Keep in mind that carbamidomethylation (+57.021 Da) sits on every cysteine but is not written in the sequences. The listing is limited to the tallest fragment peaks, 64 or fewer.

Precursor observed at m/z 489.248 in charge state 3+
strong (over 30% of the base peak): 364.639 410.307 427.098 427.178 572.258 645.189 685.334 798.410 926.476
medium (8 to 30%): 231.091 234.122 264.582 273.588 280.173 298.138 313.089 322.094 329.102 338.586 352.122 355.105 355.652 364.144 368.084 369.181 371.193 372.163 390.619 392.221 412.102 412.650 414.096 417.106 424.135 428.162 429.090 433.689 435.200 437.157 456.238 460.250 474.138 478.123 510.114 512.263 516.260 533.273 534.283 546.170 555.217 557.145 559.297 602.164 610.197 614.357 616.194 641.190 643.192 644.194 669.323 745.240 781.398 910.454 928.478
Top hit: PAEEIQIIHMER
Conf.: 99%
Other possibilities: nothing close
PTMs: none | Theoretical neutral mass: 1464.7395 Da | Explained intensity: 25% | Bond coverage: 7 of 11 | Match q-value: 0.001 | Observed mass: 1464.722 Da | Peptide ends: one end was not made by the enzyme
Peaks accounted for: y(4) = 572.26, y(6) = 798.41, y(7) = 926.48, y(5) = 685.33, b(4) = 427.18, b(3) = 298.14, b(7) = 781.40, y(4)-NH3 = 555.22, y(3) = 435.20

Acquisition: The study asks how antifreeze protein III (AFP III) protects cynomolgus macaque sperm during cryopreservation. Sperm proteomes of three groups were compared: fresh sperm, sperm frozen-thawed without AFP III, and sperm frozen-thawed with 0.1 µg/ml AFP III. Recorded for this sample: organism: Macaca fascicularis; material: sperm. Digestion enzyme: trypsin. Mass spectrometer: timsTOF Pro.